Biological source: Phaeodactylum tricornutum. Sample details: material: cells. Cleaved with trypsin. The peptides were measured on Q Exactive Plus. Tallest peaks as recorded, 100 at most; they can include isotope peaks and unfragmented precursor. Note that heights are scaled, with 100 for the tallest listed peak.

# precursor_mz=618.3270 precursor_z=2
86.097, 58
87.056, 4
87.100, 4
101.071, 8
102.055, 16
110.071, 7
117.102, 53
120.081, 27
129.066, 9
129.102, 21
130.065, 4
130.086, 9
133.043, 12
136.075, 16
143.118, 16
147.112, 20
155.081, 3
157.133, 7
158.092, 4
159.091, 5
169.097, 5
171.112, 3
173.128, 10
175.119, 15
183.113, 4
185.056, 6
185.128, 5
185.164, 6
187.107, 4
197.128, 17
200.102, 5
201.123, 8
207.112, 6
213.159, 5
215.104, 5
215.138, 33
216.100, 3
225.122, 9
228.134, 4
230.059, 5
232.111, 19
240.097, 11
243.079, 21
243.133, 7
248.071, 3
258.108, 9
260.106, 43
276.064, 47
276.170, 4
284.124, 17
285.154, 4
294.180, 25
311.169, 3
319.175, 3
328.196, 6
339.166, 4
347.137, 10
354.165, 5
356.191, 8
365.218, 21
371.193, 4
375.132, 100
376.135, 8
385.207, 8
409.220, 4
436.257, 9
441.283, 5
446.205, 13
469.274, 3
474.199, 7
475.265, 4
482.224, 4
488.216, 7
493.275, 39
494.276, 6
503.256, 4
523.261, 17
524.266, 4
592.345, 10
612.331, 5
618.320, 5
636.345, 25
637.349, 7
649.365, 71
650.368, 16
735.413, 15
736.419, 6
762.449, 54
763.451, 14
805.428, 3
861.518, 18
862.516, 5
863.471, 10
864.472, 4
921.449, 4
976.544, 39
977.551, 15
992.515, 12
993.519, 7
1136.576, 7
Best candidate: VC(+57.02)DVLGVGAAFK
Est. probability: 99%
Modified residues: carbamidomethylation on C2
Elemental formula: C55H90N14O16S
Theoretical neutral mass: 1234.6380 Da
Precursor mass error: +1.2 ppm
Matched intensity: 63%
Bonds covered: 11 of 11
Protein match: Uncharacterized protein (PHATRDRAFT_50236, B7GDE6)
Position in protein: 201-212
Residues the ladder does not order: none
Peak assignments: 375.132 is b3; 649.365 is y7; 86.097 is imm. L/I; 762.449 is y8; 276.064 is int. C(+57.02)D; 260.106 is b2; 976.544 is y10; 493.275 is y5; 120.081 is imm. F; 294.180 is y2; 129.102 is y1-H2O; 365.218 is y3; 147.112 is y1; 232.111 is a2; 861.518 is y9; 143.118 is int. LG-CO; 650.368 is y7 13C; 977.551 is y10 13C; 763.451 is y8 13C; 446.205 is a4; 133.043 is imm. C(cam); 592.345 is y6; 347.137 is a3; 129.066 is int. GA; 436.257 is y4; 130.086 is y1-NH3; 376.135 is b3 13C; 101.071 is int. GA-CO; 385.207 is int. DVLG; 474.199 is b4; 488.216 is int. C(+57.02)DVL; 1136.576 is y11; 185.164 is int. VL-CO; 494.276 is y5 13C; 215.104 is int. DV; 200.102 is int. GAA; 862.516 is y9 13C; 213.159 is int. VL; 618.320 is prec 2+; 228.134 is int. VGA; 285.154 is int. GVGA; 187.107 is int. DV-CO; 276.170 is y2-H2O; 87.100 is imm. L/I 13C; 248.071 is int. C(+57.02)D-CO; 171.112 is int. LG